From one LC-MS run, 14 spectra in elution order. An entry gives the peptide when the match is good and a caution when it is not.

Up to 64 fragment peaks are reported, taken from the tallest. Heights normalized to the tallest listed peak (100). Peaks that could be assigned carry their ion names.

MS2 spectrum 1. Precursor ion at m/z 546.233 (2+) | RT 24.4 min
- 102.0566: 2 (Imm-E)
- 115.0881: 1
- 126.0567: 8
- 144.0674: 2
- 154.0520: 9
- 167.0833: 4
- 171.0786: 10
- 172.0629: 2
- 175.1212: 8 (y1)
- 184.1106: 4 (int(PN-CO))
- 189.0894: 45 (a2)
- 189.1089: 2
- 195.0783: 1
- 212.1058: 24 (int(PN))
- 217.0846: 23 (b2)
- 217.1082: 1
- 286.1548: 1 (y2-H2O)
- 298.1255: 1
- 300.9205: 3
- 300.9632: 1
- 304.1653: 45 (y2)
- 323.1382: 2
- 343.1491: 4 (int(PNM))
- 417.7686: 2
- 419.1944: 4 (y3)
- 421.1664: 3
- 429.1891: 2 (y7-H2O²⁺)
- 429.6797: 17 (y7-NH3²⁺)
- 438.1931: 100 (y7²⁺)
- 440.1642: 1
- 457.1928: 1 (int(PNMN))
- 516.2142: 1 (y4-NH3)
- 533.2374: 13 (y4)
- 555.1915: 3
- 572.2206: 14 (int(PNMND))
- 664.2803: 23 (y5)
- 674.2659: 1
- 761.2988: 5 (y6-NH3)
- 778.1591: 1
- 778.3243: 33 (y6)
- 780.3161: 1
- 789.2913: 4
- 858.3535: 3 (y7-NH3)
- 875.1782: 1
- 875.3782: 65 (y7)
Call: SEPNMNDER (confidence 0.99)
Matched intensity: 87%
Residues the ladder does not order: S1-E2

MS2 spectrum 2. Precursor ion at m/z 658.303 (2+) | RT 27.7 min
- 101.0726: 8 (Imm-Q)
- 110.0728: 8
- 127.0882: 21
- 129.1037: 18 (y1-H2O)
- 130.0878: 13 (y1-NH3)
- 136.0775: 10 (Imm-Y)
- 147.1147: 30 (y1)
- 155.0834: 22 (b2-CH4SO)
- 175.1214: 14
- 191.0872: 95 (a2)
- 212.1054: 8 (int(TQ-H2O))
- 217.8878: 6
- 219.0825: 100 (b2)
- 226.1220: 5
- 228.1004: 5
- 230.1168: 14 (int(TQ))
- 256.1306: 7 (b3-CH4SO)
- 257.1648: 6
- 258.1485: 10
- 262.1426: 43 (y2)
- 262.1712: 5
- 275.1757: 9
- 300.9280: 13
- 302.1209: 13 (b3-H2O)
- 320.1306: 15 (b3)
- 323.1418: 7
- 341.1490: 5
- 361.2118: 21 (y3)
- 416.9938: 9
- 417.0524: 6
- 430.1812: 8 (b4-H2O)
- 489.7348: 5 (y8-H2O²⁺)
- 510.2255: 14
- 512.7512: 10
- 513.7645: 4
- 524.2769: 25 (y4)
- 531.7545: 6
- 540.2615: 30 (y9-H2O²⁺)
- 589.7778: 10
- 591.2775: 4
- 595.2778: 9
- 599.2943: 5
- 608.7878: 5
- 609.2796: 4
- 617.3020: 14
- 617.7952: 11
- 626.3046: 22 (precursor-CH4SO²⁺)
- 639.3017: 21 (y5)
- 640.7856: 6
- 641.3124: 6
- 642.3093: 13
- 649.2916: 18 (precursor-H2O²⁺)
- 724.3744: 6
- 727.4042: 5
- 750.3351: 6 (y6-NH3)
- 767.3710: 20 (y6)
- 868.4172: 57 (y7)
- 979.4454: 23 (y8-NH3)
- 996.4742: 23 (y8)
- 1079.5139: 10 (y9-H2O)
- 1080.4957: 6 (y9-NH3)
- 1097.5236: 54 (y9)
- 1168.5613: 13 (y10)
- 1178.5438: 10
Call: M(+15.99)ATQTQDYVDK (confidence 0.99)
Matched intensity: 74%
Residues the ladder does not order: none

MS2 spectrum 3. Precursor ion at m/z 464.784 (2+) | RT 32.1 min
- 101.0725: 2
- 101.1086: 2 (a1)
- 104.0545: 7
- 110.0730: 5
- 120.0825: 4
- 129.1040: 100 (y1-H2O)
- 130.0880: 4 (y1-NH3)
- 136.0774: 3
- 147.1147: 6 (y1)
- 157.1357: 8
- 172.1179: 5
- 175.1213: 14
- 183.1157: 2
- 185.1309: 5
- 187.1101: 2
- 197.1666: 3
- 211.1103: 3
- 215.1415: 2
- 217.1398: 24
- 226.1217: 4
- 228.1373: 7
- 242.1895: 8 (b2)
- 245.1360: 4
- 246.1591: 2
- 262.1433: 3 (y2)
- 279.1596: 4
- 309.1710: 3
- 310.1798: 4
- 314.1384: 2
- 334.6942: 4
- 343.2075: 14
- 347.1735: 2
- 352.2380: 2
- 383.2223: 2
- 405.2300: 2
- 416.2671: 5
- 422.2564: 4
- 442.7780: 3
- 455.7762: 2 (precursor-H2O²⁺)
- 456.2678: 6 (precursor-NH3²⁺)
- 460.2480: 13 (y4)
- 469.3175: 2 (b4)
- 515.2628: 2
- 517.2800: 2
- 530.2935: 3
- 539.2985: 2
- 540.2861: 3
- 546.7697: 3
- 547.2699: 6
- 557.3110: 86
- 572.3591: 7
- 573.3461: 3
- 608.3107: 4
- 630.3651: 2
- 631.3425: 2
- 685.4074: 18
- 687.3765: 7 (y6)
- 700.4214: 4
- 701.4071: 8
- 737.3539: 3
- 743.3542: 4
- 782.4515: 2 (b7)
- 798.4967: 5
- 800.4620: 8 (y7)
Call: KLNLPTDK (confidence 0.90)
Matched intensity: 34%
Residues the ladder does not order: N3-L4, P5-T6

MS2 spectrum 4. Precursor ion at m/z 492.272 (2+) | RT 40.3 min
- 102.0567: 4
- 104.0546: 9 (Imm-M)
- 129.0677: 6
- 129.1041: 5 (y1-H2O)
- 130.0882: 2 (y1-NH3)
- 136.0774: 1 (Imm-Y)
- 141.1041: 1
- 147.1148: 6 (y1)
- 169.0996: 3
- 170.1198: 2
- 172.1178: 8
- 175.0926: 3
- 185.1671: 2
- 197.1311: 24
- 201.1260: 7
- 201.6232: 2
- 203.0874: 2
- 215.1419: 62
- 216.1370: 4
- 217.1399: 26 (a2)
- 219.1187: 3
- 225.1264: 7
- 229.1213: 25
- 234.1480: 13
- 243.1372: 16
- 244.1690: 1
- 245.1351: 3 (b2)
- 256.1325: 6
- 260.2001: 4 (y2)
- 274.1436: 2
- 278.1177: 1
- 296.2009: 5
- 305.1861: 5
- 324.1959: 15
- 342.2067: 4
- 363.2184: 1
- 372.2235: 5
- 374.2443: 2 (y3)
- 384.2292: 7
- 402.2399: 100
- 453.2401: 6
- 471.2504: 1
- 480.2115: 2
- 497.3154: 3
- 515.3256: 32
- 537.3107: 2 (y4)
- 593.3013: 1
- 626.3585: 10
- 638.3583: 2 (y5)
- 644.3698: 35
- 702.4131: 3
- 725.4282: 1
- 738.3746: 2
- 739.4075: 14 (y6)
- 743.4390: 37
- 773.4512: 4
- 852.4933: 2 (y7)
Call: MITTYNLK (confidence 0.90)
Matched intensity: 14%
Residues the ladder does not order: none

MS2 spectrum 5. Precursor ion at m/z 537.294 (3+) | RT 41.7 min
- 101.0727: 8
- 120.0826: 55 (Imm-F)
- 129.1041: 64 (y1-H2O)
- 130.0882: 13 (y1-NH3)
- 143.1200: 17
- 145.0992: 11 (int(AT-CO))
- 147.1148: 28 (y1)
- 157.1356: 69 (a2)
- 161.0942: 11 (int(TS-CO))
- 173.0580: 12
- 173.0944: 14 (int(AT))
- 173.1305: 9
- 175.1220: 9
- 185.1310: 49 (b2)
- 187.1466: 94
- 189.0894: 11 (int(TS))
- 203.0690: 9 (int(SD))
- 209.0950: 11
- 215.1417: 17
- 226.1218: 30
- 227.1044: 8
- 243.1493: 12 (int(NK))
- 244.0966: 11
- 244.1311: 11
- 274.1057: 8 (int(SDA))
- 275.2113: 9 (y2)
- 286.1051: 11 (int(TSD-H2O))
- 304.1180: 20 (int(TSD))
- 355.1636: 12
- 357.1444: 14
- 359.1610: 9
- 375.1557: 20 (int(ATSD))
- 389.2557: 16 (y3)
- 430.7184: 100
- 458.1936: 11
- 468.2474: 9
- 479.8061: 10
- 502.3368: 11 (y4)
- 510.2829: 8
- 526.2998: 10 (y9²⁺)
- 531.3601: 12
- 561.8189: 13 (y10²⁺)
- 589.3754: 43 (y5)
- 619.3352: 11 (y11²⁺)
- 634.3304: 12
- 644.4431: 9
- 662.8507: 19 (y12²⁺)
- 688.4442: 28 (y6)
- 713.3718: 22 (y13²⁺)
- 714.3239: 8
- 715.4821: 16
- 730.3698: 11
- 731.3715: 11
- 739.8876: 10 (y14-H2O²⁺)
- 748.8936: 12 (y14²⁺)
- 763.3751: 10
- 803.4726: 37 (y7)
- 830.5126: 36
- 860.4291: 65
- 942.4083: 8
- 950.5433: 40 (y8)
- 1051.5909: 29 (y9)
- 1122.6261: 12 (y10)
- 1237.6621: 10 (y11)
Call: IATSDATFDVSLNKK (confidence 0.99)
Matched intensity: 55%
Residues the ladder does not order: none

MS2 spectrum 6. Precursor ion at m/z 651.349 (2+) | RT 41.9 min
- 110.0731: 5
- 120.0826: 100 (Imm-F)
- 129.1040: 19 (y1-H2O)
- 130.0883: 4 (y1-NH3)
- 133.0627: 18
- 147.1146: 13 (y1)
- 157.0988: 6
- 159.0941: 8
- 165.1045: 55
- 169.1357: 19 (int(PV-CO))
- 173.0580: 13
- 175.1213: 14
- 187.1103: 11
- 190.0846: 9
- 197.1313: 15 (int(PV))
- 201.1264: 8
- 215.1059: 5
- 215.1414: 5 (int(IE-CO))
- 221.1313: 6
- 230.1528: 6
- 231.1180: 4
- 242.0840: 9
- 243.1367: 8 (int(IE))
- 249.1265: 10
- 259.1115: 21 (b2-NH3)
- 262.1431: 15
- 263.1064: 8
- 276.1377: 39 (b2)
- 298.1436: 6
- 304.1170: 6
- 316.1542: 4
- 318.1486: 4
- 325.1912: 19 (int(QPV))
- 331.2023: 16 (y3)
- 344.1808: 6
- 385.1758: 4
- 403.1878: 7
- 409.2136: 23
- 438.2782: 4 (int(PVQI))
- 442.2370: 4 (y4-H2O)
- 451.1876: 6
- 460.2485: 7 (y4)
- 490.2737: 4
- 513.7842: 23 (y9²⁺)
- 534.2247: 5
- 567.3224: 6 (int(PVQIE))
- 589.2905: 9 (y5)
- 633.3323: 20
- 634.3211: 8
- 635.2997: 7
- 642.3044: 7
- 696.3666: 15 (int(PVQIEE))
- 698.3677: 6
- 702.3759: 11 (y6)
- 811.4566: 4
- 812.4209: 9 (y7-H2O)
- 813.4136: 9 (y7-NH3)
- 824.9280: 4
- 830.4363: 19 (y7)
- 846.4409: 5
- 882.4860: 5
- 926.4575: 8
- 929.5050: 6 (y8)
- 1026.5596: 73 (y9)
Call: FQPVQIEEPSK (confidence 0.99)
Matched intensity: 57%
Residues the ladder does not order: F1-Q2, P9-S10

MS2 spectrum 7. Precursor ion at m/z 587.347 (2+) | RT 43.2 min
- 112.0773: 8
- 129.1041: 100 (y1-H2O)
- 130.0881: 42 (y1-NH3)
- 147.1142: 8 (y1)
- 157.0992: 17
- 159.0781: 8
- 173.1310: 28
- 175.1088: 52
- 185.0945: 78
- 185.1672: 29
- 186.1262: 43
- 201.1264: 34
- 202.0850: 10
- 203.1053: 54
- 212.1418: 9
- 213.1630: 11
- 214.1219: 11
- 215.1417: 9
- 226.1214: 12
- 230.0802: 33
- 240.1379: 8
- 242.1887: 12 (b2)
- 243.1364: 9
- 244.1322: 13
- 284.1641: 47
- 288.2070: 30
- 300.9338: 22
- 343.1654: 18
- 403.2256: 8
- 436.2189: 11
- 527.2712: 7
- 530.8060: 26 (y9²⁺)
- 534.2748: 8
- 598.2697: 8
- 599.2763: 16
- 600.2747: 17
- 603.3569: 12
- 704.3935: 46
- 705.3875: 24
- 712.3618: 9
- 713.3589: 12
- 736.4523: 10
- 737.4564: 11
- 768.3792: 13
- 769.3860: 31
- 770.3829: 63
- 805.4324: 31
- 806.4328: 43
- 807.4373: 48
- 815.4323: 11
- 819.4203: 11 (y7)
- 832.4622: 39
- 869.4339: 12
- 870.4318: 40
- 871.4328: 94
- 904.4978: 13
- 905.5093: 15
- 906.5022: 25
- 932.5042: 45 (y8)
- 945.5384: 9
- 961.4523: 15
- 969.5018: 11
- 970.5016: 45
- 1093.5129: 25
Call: IKLEDVDLTK (confidence 0.90)
Matched intensity: 15%
Residues the ladder does not order: E4-T9

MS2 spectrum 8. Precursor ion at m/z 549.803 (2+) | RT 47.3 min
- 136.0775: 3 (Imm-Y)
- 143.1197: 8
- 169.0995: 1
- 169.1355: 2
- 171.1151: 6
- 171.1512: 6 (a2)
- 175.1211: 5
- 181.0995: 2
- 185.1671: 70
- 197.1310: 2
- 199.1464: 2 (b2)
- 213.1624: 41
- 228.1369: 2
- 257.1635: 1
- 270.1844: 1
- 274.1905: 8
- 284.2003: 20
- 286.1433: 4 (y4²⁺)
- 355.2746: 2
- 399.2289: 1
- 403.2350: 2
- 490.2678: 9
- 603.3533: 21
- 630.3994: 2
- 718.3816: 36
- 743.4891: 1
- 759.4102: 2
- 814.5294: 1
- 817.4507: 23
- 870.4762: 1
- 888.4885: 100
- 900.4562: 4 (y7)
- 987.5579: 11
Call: VVSELFNYK (confidence 0.90)
Matched intensity: 5%
Residues the ladder does not order: S3-L5, F6-K9

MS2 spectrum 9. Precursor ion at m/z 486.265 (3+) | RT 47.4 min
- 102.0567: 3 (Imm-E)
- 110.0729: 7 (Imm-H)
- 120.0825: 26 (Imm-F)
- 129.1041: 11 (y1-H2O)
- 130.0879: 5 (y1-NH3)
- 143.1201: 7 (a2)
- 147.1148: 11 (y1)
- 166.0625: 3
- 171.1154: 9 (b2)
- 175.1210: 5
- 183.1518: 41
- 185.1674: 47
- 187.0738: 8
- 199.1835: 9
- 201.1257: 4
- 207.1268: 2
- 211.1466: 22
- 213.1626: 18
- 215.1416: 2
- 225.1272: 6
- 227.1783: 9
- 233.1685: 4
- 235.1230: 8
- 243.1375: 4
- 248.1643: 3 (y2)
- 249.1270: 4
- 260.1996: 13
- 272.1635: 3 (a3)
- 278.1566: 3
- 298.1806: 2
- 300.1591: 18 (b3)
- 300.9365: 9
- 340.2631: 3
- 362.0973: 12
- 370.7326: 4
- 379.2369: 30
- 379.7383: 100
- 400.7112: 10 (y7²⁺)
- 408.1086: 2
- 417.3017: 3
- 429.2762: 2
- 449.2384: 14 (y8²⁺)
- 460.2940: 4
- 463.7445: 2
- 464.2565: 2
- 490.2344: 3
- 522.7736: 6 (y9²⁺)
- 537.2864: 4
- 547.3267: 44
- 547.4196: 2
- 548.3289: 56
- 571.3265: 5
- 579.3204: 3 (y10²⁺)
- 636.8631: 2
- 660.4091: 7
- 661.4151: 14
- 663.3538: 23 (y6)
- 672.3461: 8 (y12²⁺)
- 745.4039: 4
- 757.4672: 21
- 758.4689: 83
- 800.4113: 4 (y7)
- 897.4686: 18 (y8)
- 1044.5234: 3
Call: LGELFPHPNGFTK (confidence 0.99)
Matched intensity: 23%
Residues the ladder does not order: P8-F11

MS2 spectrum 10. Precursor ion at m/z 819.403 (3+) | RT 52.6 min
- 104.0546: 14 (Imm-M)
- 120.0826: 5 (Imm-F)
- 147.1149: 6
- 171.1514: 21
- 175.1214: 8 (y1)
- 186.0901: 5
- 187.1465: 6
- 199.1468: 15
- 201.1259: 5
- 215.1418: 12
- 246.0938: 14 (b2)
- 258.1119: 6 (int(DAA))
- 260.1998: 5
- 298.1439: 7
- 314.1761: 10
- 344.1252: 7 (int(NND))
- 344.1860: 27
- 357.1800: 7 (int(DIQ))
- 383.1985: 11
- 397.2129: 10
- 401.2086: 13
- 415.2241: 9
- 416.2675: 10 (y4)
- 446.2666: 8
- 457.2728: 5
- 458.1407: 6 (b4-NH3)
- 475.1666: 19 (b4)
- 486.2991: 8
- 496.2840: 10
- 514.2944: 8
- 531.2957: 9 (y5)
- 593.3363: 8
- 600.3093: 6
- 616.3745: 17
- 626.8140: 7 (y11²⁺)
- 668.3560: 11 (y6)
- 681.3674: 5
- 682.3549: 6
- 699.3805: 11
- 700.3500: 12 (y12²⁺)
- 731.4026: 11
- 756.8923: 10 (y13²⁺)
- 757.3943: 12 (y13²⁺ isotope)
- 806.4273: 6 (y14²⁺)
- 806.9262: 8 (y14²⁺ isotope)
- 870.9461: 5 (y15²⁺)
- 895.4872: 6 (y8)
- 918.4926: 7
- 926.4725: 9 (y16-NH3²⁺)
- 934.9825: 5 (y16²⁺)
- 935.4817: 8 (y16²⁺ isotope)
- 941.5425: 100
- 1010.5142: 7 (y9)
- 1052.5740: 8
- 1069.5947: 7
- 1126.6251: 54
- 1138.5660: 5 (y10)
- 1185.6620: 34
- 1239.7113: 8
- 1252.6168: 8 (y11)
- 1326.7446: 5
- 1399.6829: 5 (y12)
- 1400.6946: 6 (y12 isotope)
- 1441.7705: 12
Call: MNNDIQEVLFNQDNIHDAAVR (confidence 0.99)
Matched intensity: 32%
Residues the ladder does not order: M1-N2, N3-D4, N14-I15, A18-V20

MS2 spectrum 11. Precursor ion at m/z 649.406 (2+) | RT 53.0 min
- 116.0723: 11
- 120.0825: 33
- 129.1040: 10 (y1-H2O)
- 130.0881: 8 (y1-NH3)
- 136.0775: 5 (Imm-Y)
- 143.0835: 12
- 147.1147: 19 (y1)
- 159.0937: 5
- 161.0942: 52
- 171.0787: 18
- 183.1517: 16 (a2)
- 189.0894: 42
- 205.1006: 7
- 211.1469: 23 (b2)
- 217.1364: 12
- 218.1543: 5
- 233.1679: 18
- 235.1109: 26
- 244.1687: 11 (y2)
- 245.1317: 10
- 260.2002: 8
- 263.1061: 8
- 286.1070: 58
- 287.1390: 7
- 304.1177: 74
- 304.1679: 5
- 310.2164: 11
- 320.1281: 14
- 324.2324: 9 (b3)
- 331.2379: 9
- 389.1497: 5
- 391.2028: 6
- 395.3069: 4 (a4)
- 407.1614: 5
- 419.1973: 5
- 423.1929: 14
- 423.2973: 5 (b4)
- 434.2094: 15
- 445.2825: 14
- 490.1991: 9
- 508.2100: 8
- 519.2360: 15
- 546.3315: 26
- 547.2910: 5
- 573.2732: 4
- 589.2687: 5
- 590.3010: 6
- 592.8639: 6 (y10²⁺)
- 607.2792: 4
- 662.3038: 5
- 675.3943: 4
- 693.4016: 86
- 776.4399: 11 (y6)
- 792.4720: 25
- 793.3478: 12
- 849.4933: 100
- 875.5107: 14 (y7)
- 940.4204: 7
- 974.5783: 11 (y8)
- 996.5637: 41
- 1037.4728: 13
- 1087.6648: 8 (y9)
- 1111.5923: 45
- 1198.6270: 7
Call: LPLVVYQIQPK (confidence 0.90)
Matched intensity: 14%
Residues the ladder does not order: Y6-Q9
Likely interfering peptide: TSDFGVFTNAIK (2+), giving b2 189.0894, y2 260.2002, b3 304.1177, y3 331.2379, y4 445.2825, b5 508.2100, y5 546.3315, b6 607.2792, y6 693.4016, y7 792.4720, y8 849.4933, y9 996.5637, y10 1111.5923, y11 1198.6270

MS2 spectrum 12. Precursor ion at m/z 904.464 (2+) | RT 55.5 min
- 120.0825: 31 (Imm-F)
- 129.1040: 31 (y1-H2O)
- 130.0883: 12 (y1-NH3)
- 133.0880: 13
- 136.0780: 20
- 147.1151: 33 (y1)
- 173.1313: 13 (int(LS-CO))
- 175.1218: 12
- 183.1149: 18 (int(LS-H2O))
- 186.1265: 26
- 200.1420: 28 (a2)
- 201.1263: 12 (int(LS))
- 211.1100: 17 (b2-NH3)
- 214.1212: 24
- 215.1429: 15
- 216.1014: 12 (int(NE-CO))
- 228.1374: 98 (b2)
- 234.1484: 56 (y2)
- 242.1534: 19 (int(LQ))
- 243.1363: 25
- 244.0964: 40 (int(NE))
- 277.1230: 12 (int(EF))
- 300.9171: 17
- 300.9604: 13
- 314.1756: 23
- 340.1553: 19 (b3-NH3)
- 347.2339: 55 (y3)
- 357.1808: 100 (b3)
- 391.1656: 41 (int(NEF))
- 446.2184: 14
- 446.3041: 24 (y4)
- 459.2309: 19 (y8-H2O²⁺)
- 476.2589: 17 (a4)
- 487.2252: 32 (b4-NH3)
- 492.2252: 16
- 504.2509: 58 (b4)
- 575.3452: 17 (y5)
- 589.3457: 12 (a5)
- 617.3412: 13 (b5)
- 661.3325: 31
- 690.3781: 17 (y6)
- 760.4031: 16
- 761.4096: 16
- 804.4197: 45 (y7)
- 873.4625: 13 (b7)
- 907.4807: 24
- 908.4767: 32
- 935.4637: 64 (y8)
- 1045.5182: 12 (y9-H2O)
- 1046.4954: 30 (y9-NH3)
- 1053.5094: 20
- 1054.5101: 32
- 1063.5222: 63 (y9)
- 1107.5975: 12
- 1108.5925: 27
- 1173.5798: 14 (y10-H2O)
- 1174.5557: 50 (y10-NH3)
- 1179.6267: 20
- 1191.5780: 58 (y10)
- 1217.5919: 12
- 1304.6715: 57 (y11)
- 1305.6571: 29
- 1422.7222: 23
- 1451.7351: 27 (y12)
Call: LNEFLQQMNDEVLSK (confidence 0.99)
Matched intensity: 72%
Residues the ladder does not order: L1-N2

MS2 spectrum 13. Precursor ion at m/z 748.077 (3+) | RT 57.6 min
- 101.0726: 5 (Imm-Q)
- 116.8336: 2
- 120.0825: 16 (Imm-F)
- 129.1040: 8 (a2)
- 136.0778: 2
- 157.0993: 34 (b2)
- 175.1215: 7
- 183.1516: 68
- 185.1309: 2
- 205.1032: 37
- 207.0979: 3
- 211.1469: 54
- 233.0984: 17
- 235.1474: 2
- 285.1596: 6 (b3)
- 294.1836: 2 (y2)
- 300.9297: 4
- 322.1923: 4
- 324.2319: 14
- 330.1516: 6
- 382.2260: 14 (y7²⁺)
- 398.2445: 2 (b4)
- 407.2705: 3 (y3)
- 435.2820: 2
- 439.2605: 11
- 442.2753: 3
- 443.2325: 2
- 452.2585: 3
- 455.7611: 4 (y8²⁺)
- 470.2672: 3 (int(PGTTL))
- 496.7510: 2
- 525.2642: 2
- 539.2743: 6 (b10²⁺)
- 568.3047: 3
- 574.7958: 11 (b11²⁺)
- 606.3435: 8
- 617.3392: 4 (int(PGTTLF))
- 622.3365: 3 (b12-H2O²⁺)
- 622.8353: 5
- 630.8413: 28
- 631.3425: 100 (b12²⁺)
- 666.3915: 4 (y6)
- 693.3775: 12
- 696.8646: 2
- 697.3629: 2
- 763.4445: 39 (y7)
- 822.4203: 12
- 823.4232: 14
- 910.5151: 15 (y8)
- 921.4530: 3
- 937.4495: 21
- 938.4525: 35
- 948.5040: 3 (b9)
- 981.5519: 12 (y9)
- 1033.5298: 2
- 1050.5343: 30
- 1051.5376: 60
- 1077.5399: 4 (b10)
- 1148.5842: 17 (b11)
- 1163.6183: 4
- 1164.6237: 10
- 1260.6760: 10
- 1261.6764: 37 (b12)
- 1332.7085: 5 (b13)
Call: GVQLINHGEEALAFPGTTLFK (confidence 0.99)
Matched intensity: 41%
Residues the ladder does not order: G1-V2, I5-E9, G16-T18, F20-K21
Likely interfering peptide: TMPILDESGNLFR (2+), giving y1 175.1215, b2 233.0984, y2 322.1923, b3 330.1516, y5 606.3435, y6 693.3775, y7 822.4203, y8 937.4495, y9 1050.5343, y10 1163.6183, y11 1260.6760

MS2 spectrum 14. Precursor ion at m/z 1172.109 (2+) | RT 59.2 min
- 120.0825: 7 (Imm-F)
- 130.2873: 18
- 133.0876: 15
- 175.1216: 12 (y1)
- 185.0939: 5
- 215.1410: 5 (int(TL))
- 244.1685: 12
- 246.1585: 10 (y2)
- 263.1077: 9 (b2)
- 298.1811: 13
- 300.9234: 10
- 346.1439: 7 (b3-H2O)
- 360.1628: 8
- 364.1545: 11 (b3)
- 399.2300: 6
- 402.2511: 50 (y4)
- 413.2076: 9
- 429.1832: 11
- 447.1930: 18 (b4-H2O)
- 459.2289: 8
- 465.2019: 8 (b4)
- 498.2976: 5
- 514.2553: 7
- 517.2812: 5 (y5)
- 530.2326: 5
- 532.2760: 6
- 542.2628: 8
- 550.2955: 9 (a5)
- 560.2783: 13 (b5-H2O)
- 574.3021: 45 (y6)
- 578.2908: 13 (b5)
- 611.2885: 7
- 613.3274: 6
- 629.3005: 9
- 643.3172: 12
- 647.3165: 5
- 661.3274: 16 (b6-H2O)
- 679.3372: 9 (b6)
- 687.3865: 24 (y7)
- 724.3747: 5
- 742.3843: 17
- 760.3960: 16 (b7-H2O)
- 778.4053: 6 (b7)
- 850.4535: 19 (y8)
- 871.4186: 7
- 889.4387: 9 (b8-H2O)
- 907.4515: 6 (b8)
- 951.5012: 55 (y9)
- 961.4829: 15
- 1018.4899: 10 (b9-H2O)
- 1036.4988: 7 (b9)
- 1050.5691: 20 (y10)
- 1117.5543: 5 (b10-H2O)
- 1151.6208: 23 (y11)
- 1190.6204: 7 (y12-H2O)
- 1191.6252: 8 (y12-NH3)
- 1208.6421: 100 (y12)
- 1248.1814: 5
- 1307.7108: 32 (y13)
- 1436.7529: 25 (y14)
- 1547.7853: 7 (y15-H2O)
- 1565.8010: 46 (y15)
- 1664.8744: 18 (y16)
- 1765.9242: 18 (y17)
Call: FDTTLTVEEVGTVTYLGDGVAR (confidence 0.50); alternatively FDTTLTVEEVGTVTYIGDGVAR (confidence 0.50)
Mass alone cannot separate the I and L versions.

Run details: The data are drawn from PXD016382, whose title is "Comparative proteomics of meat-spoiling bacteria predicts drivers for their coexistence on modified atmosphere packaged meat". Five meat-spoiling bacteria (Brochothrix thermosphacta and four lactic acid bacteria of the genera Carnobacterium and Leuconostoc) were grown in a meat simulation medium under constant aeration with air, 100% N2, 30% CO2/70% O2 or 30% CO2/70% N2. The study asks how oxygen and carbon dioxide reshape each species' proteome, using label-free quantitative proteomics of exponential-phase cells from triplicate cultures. Recorded for this sample: material: bacterial cells; medium: meat simulation medium; time: exponential growth phase. Cleaved with trypsin. Acquired on Q Exactive HF-X with HCD.